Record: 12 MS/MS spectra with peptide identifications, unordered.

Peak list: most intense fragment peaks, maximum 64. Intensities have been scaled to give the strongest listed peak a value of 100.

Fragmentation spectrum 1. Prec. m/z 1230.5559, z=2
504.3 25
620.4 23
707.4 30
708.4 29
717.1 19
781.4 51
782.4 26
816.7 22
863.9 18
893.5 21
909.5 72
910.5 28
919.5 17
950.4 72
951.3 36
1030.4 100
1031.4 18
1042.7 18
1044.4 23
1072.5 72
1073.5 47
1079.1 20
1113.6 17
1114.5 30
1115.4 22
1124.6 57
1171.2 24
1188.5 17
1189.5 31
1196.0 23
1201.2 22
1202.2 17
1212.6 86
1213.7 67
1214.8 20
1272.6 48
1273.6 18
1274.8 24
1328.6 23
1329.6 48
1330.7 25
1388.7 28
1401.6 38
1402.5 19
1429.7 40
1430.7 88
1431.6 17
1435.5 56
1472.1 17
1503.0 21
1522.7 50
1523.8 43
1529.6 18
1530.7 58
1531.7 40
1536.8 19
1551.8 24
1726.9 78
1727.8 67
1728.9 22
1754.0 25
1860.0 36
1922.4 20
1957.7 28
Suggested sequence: GFVADDEPVEESLYQNYSNQR
Probability correct: 99%
Matched intensity: 36%; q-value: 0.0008
Fragment ions: y14 1726.9, y8 1072.5, y7 909.5, y14 13C 1727.8, y12 1530.7, y6 781.4, y10 1272.6, y8 13C 1073.5, y12 13C 1531.7, y11 1401.6, y7 13C 910.5, b13 1388.7, y6 13C 782.4, y4 504.3, b14 1551.8, y18^2 1079.1, y11 13C 1402.5, y14^2 863.9, y10 13C 1273.6, b11 1188.5, y15-H2O^2 919.5

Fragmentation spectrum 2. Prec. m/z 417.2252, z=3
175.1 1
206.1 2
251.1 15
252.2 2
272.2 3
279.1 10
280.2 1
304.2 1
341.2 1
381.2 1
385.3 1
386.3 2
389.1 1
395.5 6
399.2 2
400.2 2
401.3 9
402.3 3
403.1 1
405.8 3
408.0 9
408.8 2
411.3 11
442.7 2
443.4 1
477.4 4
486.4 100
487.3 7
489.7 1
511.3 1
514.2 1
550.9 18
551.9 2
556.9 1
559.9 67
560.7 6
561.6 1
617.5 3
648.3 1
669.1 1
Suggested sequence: MFSLKEEIPR
Probability correct: 99%
Matched intensity: 74%; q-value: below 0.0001
Fragment ions: y8^2 486.4, y9^2 559.9, y9-H2O^2 550.9, a2 251.1, precursor-H2O^3 411.3, b2 279.1, y8-H2O^2 477.4, y2 272.2

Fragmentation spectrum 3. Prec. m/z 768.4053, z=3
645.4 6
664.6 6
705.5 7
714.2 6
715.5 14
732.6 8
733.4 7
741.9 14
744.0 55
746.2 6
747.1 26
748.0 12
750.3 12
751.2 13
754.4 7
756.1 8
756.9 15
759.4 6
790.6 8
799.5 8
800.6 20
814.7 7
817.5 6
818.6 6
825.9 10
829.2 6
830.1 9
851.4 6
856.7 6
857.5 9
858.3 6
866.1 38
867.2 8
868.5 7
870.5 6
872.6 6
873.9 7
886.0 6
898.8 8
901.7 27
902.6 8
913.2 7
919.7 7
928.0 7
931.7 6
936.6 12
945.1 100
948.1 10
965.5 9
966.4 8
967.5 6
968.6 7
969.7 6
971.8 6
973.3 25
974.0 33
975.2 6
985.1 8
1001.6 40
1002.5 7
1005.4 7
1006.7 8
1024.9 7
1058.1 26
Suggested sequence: TSLISAMLGEMTTVSGHVDIIK
Probability correct: 99%
Matched intensity: 42%; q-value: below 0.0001
Fragment ions: y18^2 945.1, y14^2 744.0, y19^2 1001.6, y16^2 866.1, y17^2 901.7, y20^2 1058.1, y15^2 800.6, y13^2 715.5, b16^2 790.6, y8 868.5, b8 817.5

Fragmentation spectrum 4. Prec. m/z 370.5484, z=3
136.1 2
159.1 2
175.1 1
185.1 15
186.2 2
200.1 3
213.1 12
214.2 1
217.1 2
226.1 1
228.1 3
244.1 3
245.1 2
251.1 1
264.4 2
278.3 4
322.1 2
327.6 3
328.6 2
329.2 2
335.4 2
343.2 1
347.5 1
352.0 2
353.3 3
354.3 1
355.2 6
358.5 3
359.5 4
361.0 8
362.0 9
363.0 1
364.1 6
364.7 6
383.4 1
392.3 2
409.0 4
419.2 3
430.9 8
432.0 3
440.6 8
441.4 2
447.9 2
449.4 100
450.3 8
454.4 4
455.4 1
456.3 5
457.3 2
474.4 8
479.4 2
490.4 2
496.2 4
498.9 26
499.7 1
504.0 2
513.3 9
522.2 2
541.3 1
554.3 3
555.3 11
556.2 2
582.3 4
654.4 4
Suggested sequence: LVNEVTGHLK
Probability correct: 99%
Matched intensity: 49%; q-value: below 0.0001; Protein match: peptidyl-tRNA hydrolase (CGI_10016285, K1RWP3); Protein positions: 161-170
Fragment ions: y8^2 449.4, y9^2 498.9, a2 185.1, b2 213.1, y5 or b5 555.3, b4 456.3, y6 654.4, b4 13C 457.3

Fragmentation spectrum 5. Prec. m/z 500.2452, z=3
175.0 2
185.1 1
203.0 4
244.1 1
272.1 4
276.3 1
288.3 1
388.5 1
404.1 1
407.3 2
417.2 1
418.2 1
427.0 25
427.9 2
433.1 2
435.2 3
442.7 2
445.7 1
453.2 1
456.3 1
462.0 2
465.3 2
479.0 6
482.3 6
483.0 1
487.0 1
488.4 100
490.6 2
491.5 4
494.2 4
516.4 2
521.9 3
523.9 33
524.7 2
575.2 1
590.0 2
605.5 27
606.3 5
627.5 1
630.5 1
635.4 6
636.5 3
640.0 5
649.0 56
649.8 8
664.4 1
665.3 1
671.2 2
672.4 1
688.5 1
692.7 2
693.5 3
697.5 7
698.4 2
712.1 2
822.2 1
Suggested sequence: DSSYGVDVMELRK
Probability correct: 99%
Matched intensity: 42%; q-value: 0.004
Fragment ions: y11^2 649.0, y9^2 523.9, y10^2 605.5, y11-H2O^3 427.0, b3-H2O 272.1, b2 203.0, b4-H2O 435.2, a2 175.0

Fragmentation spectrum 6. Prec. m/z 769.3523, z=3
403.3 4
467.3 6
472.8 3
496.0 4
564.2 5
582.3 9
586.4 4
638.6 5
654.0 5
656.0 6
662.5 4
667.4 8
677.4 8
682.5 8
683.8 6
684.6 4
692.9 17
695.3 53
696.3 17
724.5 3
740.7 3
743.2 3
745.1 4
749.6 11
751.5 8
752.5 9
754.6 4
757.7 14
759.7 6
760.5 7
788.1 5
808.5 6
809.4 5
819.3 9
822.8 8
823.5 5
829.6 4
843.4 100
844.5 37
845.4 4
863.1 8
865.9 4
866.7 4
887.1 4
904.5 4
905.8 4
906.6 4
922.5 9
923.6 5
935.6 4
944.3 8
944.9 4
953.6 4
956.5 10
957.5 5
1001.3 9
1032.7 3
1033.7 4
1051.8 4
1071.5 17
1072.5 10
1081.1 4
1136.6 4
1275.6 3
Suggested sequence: GFTLDQFINQC(+57.02)YGNTEDVGK
Probability correct: 90%
Matched intensity: 15%; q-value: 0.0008
Fragment ions: y12^2 692.9, b19-H2O^2 1071.5, y13^2 749.6, y17^2 1001.3, b8 922.5, y8 819.3, b8 13C 923.6, b6 662.5, b8-H2O 904.5, y15^2 887.1

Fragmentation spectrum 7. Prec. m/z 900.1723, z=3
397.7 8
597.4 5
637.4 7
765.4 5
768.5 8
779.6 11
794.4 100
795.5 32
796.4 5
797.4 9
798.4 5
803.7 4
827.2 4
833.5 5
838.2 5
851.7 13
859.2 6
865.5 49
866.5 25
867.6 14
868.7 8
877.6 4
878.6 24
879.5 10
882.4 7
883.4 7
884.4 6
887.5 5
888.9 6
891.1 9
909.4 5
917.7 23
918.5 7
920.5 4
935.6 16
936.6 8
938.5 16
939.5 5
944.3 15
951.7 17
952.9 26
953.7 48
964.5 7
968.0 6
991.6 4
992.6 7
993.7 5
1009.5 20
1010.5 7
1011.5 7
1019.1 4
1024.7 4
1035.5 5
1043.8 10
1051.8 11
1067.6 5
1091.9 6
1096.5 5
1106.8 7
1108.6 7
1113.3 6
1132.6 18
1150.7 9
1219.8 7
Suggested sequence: ELLQLSIVPILNTNDAVAPPPQIDK
Probability correct: 90%
Matched intensity: 52%; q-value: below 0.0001
Fragment ions: y7 794.4, y8 865.5, y7 13C 795.5, b18^2 952.9, y8 13C 866.5, b8-H2O 878.6, b17^2 917.7, y11-H2O 1132.6, y18^2 951.7, b18-H2O^2 944.3, y20^2 1051.8, b7-H2O 779.6, b7 797.4, y11 1150.7, b10 1106.8, y9 964.5, b5 597.4, b7 13C 798.4, y10 1035.5

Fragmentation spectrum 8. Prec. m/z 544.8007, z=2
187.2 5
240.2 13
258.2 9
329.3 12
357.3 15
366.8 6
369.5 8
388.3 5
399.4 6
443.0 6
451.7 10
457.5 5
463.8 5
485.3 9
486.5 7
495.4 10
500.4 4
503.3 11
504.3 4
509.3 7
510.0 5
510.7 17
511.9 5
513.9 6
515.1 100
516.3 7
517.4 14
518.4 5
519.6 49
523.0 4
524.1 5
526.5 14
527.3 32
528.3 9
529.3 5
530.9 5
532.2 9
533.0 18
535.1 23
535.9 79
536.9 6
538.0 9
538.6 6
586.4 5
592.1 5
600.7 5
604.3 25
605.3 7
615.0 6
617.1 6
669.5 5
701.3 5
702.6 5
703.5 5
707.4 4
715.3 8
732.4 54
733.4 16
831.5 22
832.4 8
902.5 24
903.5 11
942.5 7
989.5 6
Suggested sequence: VSAVQTDLQK
Probability correct: 99%
Matched intensity: 46%; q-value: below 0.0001; Protein match: RUN and FYVE domain-containing protein 2 (A0A8W8IM92); Protein positions: 512-521
Fragment ions: precursor-H2O^2 535.9, y6 732.4, y5 604.3, y8 902.5, y7 831.5, y6 13C 733.4, b4 357.3, b3-H2O 240.2, a4 329.3, y4 503.3, y8 13C 903.5, y9^2 495.4, y8^2 451.7, b3 258.2, b5 485.3, y6-NH3 715.3, y7 13C 832.4, b9 942.5, y5 13C 605.3, y9 989.5, y6^2 366.8, y3 388.3, b7 701.3, b2 187.2, y4 13C 504.3

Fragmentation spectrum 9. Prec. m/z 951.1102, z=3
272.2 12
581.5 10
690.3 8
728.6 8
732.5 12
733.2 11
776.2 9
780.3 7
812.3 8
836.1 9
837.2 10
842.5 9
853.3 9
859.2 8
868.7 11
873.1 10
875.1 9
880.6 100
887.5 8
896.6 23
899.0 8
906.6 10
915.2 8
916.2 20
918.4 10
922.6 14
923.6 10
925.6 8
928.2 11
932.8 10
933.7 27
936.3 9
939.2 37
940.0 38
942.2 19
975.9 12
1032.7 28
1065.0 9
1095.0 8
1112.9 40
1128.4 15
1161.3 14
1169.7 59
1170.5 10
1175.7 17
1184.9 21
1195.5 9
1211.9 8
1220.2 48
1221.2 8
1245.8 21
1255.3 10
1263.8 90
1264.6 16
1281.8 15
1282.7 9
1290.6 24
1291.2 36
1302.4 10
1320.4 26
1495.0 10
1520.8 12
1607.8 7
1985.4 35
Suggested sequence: VILSTNC(+57.02)NASSSDYINASTITDHDPR
Probability correct: 90%
Matched intensity: 49%; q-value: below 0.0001
Fragment ions: y24^3 880.6, y23^2 1263.8, y21^2 1169.7, y22^2 1220.2, y20^2 1112.9, y17^2 940.0, y19^2 1032.7, y24^2 1320.4, b24^2 1290.6, y16^2 896.6, b24-H2O^2 1281.8, y2 272.2, y18^2 975.9, y25^3 918.4, y7 or y15^2 853.3, y8-H2O 936.3, y16-H2O^2 887.5, b15-H2O 1607.8, y21^3 780.3

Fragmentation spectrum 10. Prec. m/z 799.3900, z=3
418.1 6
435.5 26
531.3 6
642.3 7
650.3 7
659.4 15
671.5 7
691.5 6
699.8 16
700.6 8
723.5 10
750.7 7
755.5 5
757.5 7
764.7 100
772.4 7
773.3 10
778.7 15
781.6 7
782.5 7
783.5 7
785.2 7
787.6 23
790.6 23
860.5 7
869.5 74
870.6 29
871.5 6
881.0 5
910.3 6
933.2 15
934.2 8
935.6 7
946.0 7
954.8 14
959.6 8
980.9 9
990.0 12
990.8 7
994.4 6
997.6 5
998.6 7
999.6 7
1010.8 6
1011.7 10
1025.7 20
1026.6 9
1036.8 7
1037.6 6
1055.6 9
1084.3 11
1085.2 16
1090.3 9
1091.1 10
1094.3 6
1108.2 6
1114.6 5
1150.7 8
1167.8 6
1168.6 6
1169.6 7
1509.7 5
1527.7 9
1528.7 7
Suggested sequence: EVFLGNHEEIDDEPIQIAEAK
Probability correct: 99%
Matched intensity: 51%; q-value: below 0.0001
Fragment ions: b13^2 764.7, y8 or b15^2 869.5, y8^2 435.5, b18^2 1025.7, b12^2 699.8, y6 659.4, b16^2 933.2, y17^2 954.8, b17^2 990.0, y19^2 1084.3, y19^3 723.5, b19^2 1090.3, b13 1527.7, b9 1055.6, y12^2 671.5, y7 772.4, y9 998.6, b13 13C 1528.7, y5 531.3, y4 418.1, b13-H2O 1509.7

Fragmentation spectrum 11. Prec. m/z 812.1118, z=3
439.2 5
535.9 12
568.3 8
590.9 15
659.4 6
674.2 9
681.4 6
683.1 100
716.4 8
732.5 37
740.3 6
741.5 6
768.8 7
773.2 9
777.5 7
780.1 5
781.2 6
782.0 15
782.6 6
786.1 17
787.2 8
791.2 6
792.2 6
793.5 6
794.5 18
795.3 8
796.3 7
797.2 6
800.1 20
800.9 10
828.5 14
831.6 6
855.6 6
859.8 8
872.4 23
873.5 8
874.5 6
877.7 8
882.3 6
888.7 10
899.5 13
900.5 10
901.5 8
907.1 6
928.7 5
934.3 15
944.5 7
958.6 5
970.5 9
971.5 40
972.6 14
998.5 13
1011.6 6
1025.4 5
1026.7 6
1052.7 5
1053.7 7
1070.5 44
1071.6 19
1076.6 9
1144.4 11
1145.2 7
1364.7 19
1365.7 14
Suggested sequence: AVIFDLGGVVVPSPLAAFIEYEK
Probability correct: 99%
Matched intensity: 64%; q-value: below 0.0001
Fragment ions: y12^2 683.1, b11 1070.5, b10 971.5, y13^2 732.5, b9 872.4, b11 13C 1071.6, y12 1364.7, b19^2 934.3, y14^2 782.0, y10^2 590.9, b10 13C 972.6, y12 13C 1365.7, y6 828.5, y7 899.5, b20^2 998.5, b11^2 535.9, y17^2 888.7, y8 970.5, y14-H2O^2 or b8 773.2, b9 13C 873.5, y4 568.3, b18^2 877.7, b7 716.4, y5 681.4, b6 659.4, y15^2 831.6, y3 439.2, b11-H2O 1052.7

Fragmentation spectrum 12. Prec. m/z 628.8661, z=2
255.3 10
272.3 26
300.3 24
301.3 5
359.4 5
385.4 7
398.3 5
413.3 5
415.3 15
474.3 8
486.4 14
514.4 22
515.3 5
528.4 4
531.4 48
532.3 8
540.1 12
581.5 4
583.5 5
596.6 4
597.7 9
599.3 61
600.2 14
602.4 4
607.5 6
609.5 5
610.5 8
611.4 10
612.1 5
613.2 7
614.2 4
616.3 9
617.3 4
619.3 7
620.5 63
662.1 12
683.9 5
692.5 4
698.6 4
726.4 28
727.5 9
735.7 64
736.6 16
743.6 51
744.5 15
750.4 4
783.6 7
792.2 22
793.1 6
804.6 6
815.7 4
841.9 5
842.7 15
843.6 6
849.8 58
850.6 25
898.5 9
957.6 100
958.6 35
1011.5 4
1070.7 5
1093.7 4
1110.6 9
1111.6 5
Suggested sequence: WLDVIVGDLVK
Probability correct: 99%
Matched intensity: 49%; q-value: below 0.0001; Protein match: Phospholipid-transporting ATPase (CGI_10023758, K1QAT2); Protein positions: 234-244
Fragment ions: y9 957.6, y7 743.6, y5 531.4, y9 13C 958.6, b6 726.4, a2 272.3, b2 300.3, b4 514.4, y8 842.7, y7 13C 744.5, b3 415.3, a4 486.4, b6 13C 727.5, b10 1110.6, b8 898.5, y5 13C 532.3, y4 474.3, b7 783.6, y8 13C 843.6, y10 1070.7, b10 13C 1111.6, y3 359.4, b4 13C 515.3, b5-H2O 609.5, a6 698.6, b9 1011.5

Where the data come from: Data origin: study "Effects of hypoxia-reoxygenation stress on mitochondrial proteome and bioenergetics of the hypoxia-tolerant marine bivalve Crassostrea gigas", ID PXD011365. The specimen is from Magallana gigas. enzyme=trypsin. MS2 resolution: low (0.5 m/z tolerance).